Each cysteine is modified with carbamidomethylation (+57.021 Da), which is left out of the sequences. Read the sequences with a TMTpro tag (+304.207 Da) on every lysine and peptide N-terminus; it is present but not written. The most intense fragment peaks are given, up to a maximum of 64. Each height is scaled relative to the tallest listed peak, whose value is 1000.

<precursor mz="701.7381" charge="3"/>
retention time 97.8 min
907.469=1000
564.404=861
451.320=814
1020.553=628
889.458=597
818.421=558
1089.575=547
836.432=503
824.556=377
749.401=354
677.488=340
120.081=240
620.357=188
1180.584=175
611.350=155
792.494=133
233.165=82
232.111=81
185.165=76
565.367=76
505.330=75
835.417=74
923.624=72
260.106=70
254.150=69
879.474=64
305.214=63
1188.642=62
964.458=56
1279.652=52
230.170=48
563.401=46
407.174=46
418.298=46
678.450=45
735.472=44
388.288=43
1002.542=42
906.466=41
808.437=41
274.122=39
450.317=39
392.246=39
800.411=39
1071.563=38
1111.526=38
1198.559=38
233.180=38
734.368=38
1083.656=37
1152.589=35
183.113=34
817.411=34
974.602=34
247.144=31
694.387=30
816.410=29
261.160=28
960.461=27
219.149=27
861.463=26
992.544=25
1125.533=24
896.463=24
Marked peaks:
451.320  y1+ +K
564.404  y2+ +L
677.488  y3+ +I
824.556  y4+ +F
923.624  y5+ +V
1083.656  y6+ +C
392.246  b1+ +S
505.330  b2+ +L
620.357  b3+ +D
749.401  b4+ +E
836.432  b5+ +S
907.469  b6+ +A
1020.553  b7+ +L
1180.584  b8+ +C
1279.652  b9+ +V
818.421  b5-H2O+
889.458  b6-H2O+
1002.542  b7-H2O+
808.437  a5+
879.474  a6+
1152.589  a8+
219.149  int. VF-CO
232.111  int. CV-CO
233.165  int. FI-CO
247.144  int. VF
260.106  int. CV
261.160  int. FI
274.122  int. LC
407.174  int. CVF
120.081  immonium F
305.214  whole tag
First choice: SLDESALCVFILK, 99%
Calculated monoisotopic mass: 2102.1943 Da
Intensity explained: 78%
Bonds covered: 12 of 12
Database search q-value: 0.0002
Protein: Plexin-A4 (Plxna4, D3ZES7)
Taxon: Rattus norvegicus
Measured neutral mass: 2102.192 Da
Probably co-isolated: LFIGGLSFETTEESLR (3+), giving b2+ 565.367, b3+ 678.450, y6+ 734.368, b4+ 735.472, b5+ 792.494, y7+ 835.417, y8+ 964.458, y9+ 1111.526, y10+ 1198.559

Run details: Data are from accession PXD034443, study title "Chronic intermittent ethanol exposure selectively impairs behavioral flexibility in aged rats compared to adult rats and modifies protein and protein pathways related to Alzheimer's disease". The biological material was derived from Rattus norvegicus. Experimental condition: material: hippocampus; time: aged (70 weeks old at start); tmt mix: ethanol gavage and water gavage rats; fraction: 11. Digest: trypsin. Recorded on Q Exactive HF.